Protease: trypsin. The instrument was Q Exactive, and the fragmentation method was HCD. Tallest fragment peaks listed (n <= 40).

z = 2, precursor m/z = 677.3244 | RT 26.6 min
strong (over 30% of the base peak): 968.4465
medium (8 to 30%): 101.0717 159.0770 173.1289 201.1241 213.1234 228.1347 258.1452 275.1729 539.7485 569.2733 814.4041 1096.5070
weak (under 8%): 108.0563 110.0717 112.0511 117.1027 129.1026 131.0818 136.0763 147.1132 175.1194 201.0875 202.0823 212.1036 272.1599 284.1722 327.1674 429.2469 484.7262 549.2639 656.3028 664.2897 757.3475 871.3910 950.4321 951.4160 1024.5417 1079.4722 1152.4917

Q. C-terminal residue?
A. Arginine, symbol R.

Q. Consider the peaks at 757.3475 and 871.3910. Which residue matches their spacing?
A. With a residue mass of 114.0429, asparagine (N) matches the gap of 114.0435.

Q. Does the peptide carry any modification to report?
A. No, none.

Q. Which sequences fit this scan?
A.
#1 SAVQPNTSSYSGR (99%)

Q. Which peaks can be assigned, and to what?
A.
101.0717	imm(Q)
131.0818	a(2)
136.0763	imm(Y)
159.0770	b(2)
175.1194	y(1)
212.1036	int. PN
228.1347	int. VQ
258.1452	b(3)
484.7262	y(9)^2+
539.7485	y(10)-H2O^2+
569.2733	y(5)
656.3028	y(6)
757.3475	y(7)
871.3910	y(8)
950.4321	y(9)-H2O
951.4160	y(9)-NH3
968.4465	y(9)
1079.4722	y(10)-NH3
1096.5070	y(10)

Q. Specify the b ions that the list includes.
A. b2 and b3.

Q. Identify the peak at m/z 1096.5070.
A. The peak at m/z 1096.5070 is assigned to y(10), which represents the last 10 residues (QPNTSSYSGR), charge 1+.

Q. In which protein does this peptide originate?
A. Nucleosome-remodeling factor subunit NURF301 (E(bx), Q9W0T1), residues 83 to 95.